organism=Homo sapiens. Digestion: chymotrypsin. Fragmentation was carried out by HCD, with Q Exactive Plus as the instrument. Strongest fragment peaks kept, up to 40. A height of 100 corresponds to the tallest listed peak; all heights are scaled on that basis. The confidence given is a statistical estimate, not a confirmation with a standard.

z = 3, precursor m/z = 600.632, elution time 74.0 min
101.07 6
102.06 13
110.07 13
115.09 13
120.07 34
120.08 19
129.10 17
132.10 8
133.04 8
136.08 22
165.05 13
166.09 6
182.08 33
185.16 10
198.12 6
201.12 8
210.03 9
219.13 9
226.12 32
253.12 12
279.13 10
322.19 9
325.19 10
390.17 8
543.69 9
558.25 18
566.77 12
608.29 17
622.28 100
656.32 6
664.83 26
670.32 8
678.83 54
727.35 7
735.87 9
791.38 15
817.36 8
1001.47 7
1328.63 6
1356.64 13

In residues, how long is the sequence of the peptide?
It contains 15 residues.

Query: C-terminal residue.
Threonine [T].

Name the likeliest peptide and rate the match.
SDFINRMHNQIPQVT
Confidence in the match: 0.99

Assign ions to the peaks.
imm. Q: 101.07
y1-H2O: 102.06
imm. H: 110.07
y1: 120.07
imm. F: 120.08
PQ-CO internal: 198.12
y2-H2O: 201.12
y2: 219.13
PQ internal: 226.12
PQV internal: 325.19
b9(2+): 558.25
b10(2+): 622.28
b11-NH3(2+): 670.32
b11(2+): 678.83
b12(2+): 727.35
b13(2+): 791.38
b8: 1001.47
b11: 1356.64